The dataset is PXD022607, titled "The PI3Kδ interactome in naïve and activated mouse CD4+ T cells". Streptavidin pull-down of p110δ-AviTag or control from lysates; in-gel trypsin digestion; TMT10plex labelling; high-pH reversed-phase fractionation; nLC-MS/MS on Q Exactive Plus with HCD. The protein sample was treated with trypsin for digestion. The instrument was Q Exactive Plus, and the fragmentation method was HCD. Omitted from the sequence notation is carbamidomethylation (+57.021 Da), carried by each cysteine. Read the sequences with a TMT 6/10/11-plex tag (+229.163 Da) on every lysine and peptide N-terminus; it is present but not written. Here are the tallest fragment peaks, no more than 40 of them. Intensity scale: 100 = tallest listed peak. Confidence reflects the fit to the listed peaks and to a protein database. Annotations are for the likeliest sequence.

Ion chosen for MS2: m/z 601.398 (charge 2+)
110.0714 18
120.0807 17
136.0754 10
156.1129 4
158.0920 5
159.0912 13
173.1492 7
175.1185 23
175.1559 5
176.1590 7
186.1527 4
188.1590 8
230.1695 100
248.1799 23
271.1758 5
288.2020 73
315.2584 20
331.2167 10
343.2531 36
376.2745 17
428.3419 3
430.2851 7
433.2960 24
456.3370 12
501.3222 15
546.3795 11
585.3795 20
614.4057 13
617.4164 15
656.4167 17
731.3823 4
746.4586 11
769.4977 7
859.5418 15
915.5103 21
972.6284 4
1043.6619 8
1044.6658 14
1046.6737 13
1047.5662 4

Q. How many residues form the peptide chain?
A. Residue count: 7.

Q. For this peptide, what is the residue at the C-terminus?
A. K (lysine).

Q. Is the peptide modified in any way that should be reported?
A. No modifications to list.

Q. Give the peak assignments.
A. {"tag ion": 230.17, "a1": 315.26, "b1": 343.25, "y1": 376.27, "a2": 428.34, "y2": 433.30, "b2": 456.34, "y3": 546.38, "b3": 585.38, "y4": 617.42, "b4": 656.42, "y5": 746.46, "b5": 769.50, "y6": 859.54}

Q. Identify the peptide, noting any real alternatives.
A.
  LLEALGK (near certain)

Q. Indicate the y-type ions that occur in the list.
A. y1, y2, y3, y4, y5 and y6.

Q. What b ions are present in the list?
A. b1, b2, b3, b4 and b5.

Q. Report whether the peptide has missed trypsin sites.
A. Missed cleavages: none.